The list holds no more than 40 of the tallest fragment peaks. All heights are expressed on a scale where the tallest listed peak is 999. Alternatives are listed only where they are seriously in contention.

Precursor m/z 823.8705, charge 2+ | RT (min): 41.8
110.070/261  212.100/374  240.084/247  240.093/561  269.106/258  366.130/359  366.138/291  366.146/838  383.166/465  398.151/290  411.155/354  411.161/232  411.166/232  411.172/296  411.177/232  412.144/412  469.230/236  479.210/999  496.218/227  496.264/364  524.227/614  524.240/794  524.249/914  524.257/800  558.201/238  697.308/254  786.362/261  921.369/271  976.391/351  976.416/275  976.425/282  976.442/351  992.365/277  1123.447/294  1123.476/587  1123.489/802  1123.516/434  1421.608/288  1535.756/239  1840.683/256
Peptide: (pyro)-QQGNIFSCSVMHEAL
Conf.: almost certain
Mods: cyclisation to pyroglutamate on the N-terminus | Elemental formula: C70H107N19O23S2 | Backbone bonds with an ion: 7 of 14 | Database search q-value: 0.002 | Protein: Immunoglobulin heavy constant gamma 3 (IGHG3, P01860) | Protein positions: 348-362 | Organism: Homo sapiens | Neutral mass: 1645.726 Da | Order not fixed by the main ion series: G3-N4, S7-C8, S9-M11, H12-L15
Fragment assignments: 110.070 imm H; 212.100 a2; 240.093 b2; 383.166 a4; 398.151 internal MHE; 411.161 b4; 469.230 y4; 524.249 b5; 786.362 y7; 976.425 y9; 1123.489 y10; 1535.756 y14

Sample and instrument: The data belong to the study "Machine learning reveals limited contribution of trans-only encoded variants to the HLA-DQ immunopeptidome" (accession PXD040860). The sample analysed here came from Homo sapiens. The sample: run type: fraction series; strain: IHW09052; material: HLA-homozygous B lymphoblastoid cells; medium: RPMI with 15% fetal bovine serum and sodium pyruvate; extract: HLA-DQ-bound peptides (SPVL3 antibody affinity eluate); fraction: RP-HPLC fraction 25. Enzyme: none (no digestion step). Instrument = TripleTOF 5600.